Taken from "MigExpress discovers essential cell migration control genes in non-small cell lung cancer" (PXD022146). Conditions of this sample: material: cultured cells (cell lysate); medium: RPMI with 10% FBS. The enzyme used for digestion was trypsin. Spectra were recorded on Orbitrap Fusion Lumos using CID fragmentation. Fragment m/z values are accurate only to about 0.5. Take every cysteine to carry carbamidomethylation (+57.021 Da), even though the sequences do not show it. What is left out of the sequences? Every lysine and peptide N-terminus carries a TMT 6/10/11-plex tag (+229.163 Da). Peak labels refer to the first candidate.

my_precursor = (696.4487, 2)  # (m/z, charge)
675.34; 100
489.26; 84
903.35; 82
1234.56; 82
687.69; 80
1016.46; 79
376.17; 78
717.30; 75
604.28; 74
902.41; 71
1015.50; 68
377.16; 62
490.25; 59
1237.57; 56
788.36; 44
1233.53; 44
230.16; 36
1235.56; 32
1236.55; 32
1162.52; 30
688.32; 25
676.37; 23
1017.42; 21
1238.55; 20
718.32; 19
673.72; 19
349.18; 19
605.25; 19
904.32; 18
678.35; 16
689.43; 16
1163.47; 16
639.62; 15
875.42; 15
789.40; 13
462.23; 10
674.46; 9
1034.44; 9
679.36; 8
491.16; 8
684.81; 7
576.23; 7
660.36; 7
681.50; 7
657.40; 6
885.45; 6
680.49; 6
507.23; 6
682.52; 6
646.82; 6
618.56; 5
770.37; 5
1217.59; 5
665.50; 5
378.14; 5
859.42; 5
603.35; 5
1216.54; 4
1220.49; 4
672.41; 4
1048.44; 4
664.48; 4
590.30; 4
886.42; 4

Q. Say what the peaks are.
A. 349.18 -> a1, 376.17 -> y1, 462.23 -> a2, 489.26 -> y2, 576.23 -> a3, 604.28 -> b3, 605.25 -> b3 iso1, 657.40 -> y3-18, 675.34 -> y3, 676.37 -> y3 iso1, 687.69 -> precursor-18(2+), 688.32 -> precursor-17(2+), 717.30 -> b4, 718.32 -> b4 iso1, 770.37 -> y4-18, 788.36 -> y4, 789.40 -> y4 iso1, 875.42 -> a5, 902.41 -> y5, 903.35 -> b5, 904.32 -> b5 iso1, 1015.50 -> y6, 1016.46 -> b6, 1017.42 -> b6 iso1

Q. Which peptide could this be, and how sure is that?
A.
1. FLNLWLK (near certain, 99%)

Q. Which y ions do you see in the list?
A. y1, y2, y3, y4, y5 and y6.

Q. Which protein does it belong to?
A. Mitotic checkpoint serine/threonine-protein kinase BUB1 beta (BUB1B, O60566), residues 121 to 127.